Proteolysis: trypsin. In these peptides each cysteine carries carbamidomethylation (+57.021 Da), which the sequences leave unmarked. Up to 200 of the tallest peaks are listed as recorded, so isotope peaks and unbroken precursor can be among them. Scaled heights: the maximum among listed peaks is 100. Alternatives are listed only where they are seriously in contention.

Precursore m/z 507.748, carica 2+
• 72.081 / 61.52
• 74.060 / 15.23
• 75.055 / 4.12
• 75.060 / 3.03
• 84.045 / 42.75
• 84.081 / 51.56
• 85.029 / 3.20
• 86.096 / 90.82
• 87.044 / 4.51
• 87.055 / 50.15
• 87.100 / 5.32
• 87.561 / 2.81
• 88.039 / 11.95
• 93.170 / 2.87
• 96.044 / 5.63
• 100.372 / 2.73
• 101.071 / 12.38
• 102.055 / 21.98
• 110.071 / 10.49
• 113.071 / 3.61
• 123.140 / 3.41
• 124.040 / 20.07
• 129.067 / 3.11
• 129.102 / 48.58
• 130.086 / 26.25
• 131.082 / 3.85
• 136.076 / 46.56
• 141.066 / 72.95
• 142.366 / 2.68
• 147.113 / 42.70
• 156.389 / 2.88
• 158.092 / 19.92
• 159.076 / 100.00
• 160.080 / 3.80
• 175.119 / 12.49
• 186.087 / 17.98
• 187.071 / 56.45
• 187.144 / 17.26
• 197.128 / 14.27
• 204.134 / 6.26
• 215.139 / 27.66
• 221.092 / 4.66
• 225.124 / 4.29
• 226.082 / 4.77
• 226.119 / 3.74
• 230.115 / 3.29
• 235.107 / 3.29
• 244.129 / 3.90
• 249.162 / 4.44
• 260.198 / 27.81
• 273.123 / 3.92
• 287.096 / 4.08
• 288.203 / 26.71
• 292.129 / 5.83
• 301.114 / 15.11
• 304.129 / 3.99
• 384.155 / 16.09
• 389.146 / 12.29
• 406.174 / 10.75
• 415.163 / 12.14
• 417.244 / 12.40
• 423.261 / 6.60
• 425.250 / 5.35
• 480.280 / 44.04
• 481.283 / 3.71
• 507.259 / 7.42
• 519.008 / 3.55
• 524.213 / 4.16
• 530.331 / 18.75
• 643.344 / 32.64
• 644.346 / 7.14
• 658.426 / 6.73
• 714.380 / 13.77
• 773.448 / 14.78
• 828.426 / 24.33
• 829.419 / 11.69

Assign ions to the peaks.
ion	m/z
y1	147.113
y2	260.198
y3	423.261
y4	480.280
y5	643.344
y6	714.380
y7	828.426
b2	187.071
b3	301.114
y1-H2O	129.102
y1-NH3	130.086
a2	159.076
NA-CO internal	158.092
NA internal	186.087
YG internal	221.092
AY internal	235.107
AYG internal	292.129
YGY internal	384.155
NAYG internal	406.174
immonium E-H2O	84.045
immonium K-NH3	84.081
immonium L/I	86.096
immonium N	87.055
immonium E	102.055
immonium Y	136.076
immonium L/I M+1	87.100
a2 M+1	160.080
y4 M+1	481.283
y5 M+1	644.346

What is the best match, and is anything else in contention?
GENAYGYLK
Probability: 99%

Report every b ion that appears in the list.
b2 and b3.

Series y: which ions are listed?
y1, y2, y3, y4, y5, y6 and y7.

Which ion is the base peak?
The identity of the m/z 159.076 peak is a2: the first 2 residues (GE), charge 1+, minus CO.